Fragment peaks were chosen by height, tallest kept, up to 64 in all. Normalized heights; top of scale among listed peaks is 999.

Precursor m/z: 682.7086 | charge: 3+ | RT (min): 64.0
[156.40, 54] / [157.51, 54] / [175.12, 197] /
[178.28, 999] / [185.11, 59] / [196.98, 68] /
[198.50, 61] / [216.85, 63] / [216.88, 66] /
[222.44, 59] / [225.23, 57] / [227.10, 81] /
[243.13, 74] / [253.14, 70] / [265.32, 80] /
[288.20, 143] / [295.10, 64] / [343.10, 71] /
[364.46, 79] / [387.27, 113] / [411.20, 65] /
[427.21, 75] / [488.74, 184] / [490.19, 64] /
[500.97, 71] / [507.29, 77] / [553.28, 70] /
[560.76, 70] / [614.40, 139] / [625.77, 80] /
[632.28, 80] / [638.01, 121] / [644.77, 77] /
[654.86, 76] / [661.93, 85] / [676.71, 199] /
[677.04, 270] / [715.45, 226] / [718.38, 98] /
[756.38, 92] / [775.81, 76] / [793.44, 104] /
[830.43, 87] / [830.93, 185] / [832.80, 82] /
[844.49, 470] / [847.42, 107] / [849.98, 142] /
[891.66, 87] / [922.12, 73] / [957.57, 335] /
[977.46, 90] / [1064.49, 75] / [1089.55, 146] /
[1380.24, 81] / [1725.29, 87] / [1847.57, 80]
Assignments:
844.49: y7
957.57: y8
677.04: precursor-NH3+++
715.45: y6
676.71: precursor-H2O+++
175.12: y1
488.74: b8++
1089.55: b9
288.20: y2
614.40: y5
387.27: y3
847.42: b7
718.38: b6
830.43: b14++
ID: KM(+15.99)TVLEEELLETNLVIR (0.99)
Elemental formula: C89H156N22O30S; Calculated mass: 2045.1078 Da; Precursor mass error: -1.9 ppm; Observed mass: 2045.104 Da

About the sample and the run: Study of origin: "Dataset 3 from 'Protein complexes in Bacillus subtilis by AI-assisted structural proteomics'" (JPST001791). The sample is from Bacillus subtilis subsp. subtilis str. 168. Sample conditions: strain: 168; material: cells, soluble proteome; treatment: in-cell crosslinking with DSSO; extract: crosslinked peptides enriched by cation exchange and size exclusion chromatography. Cleaved with trypsin. Spectra from Orbitrap Fusion Lumos.